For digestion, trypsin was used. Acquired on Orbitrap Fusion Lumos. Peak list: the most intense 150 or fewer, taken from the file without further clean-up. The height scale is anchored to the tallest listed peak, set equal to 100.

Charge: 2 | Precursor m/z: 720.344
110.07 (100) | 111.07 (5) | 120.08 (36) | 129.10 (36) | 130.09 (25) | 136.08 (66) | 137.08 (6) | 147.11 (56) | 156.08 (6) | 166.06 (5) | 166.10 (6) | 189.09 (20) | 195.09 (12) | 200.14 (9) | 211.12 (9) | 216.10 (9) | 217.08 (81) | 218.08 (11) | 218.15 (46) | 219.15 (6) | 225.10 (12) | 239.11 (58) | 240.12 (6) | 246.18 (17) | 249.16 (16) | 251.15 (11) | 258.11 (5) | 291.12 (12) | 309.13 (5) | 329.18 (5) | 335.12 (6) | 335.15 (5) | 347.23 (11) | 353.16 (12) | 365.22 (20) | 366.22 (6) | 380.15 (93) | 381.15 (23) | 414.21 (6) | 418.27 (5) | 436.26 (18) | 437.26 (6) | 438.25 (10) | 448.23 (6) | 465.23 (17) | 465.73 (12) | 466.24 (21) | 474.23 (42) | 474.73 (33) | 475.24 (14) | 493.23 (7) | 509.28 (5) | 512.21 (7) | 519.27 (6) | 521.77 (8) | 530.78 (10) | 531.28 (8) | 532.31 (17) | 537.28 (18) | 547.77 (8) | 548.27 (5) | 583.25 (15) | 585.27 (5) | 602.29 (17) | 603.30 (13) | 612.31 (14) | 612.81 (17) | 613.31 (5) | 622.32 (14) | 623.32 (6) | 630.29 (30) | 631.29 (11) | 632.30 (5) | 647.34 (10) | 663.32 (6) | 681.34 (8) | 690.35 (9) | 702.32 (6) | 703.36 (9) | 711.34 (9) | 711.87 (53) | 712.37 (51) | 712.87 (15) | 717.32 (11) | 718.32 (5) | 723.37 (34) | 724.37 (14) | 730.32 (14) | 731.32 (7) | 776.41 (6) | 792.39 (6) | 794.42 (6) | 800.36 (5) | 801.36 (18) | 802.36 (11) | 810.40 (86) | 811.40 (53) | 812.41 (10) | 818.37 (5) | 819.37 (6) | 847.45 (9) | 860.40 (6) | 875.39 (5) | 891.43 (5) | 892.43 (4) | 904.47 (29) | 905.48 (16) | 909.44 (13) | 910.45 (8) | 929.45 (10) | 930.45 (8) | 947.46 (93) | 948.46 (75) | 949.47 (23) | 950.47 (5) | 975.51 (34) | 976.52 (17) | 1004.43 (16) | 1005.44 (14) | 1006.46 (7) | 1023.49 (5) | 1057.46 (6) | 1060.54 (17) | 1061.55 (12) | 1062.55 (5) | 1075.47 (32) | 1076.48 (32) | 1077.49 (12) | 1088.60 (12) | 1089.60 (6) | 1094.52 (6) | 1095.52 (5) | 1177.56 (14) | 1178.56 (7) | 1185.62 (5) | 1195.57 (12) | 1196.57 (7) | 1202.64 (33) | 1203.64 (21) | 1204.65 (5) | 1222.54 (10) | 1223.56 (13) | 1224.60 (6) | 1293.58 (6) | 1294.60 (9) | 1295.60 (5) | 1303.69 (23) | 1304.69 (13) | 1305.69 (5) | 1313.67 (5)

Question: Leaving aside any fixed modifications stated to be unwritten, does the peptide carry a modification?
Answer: None.

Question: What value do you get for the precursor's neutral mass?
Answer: With 1.00728 as the proton mass, (m/z − 1.00728) × 2 = 1438.673 Da.

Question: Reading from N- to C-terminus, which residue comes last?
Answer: Lysine (K)

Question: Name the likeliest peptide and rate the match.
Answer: SEYIHSTGEAFAK - firm

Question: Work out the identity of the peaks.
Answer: imm H = 110.07 | imm H iso1 = 111.07 | imm F = 120.08 | y1-H2O = 129.10 | y1-NH3 = 130.09 | imm Y = 136.08 | imm Y iso1 = 137.08 | y1 = 147.11 | a2 = 189.09 | y2-H2O = 200.14 | b2 = 217.08 | b2 iso1 = 218.08 | y2 = 218.15 | y2 iso1 = 219.15 | int(HS) = 225.10 | int(IH) = 251.15 | int(GEA) = 258.11 | y3 = 365.22 | y3 iso1 = 366.22 | b3 = 380.15 | b3 iso1 = 381.15 | int(YIH) = 414.21 | y4 = 436.26 | y4 iso1 = 437.26 | y9-H2O^2 = 465.23 | y9-H2O^2 iso1 = 465.73 | y9^2 = 474.23 | y9^2 iso1 = 474.73 | y9^2 iso2 = 475.24 | b4 = 493.23 | y10-H2O^2 = 521.77 | y10^2 = 530.78 | y10^2 iso1 = 531.28 | a5 = 602.29 | a5 iso1 = 603.30 | y11^2 = 612.31 | y11^2 iso1 = 612.81 | y11^2 iso2 = 613.31 | y6 = 622.32 | y6 iso1 = 623.32 | b5 = 630.29 | b5 iso1 = 631.29 | b5 iso2 = 632.30 | precursor-H2O^2 = 711.34 | b6 = 717.32 | b6 iso1 = 718.32 | y7 = 723.37 | y7 iso1 = 724.37 | y8-H2O = 792.39 | b7-H2O = 800.36 | y8 = 810.40 | y8 iso1 = 811.40 | y8 iso2 = 812.41 | b7 = 818.37 | b8 = 875.39 | y9-H2O = 929.45 | y9-H2O iso1 = 930.45 | y9 = 947.46 | y9 iso1 = 948.46 | y9 iso2 = 949.47 | y9 iso3 = 950.47 | b9 = 1004.43 | b9 iso1 = 1005.44 | b10-H2O = 1057.46 | y10 = 1060.54 | y10 iso1 = 1061.55 | y10 iso2 = 1062.55 | b10 = 1075.47 | b10 iso1 = 1076.48 | b10 iso2 = 1077.49 | b11 = 1222.54 | b11 iso1 = 1223.56 | b12 = 1293.58 | b12 iso1 = 1294.60 | b12 iso2 = 1295.60
Probable second peptide in the scan: HTNLAGSIDNATVK, charge 2, m/z 720.87; its peaks: b2 = 239.11 | y2 = 246.18 | y3 = 347.23 | b3 = 353.16 | y4 = 418.27 | b4 = 466.24 | y5 = 532.31 | b5 = 537.28 | y6 = 647.34 | b8 = 794.42 | y8 = 847.45 | y9 = 904.47 | b9 = 909.44 | y10 = 975.51 | b10 = 1023.49 | y11 = 1088.60 | b11 = 1094.52 | b12 = 1195.57 | y12 = 1202.64 | y13 = 1303.69